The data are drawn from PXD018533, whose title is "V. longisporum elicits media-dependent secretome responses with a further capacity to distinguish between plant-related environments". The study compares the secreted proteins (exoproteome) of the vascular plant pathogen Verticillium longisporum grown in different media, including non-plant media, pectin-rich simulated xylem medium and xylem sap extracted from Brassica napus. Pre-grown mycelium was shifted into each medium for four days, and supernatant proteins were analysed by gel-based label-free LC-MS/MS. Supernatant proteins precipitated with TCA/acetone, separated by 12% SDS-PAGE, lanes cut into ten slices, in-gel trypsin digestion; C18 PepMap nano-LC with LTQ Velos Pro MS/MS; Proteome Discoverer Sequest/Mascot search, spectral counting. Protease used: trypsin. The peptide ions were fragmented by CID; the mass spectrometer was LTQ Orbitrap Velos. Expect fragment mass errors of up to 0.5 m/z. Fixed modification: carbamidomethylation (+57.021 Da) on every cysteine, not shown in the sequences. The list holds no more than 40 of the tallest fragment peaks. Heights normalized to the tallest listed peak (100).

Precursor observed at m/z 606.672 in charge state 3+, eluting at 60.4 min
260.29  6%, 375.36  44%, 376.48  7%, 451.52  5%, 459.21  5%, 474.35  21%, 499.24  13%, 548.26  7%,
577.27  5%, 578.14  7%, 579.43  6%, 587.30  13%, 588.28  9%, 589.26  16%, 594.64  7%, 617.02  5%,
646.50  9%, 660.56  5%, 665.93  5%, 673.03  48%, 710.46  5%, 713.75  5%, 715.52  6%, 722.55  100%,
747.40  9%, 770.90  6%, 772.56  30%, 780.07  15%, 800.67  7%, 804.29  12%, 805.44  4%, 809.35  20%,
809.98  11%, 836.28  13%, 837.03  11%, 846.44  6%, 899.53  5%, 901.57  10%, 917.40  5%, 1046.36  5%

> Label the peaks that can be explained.
y2 at 260.29, y3 at 375.36, y4 at 474.35, y6 at 715.52, y7 at 772.56, y8 at 901.57, y8 2+ at 451.52, y12 2+ at 660.56, y15 2+ at 809.35, b5 at 499.24, b6 at 646.50, b7 at 747.40, b8 at 804.29, b9 at 917.40, b13 2+ at 673.03, b14 2+ at 722.55, b15 2+ at 780.07, b16 2+ at 836.28, y15-H2O 2+ at 800.67, b9-H2O at 899.53, y5 or y11 2+ at 587.30, y3 iso1 at 376.48, b8 iso1 at 805.44

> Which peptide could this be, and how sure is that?
TVAQVFTGIEGQLVDLK
Match confidence: 99%

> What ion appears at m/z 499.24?
Identity of m/z 499.24: b5 - the first 5 residues (TVAQV), charge 1+.

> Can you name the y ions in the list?
y2, y3, y4, y6, y7, y8, y12 and y15.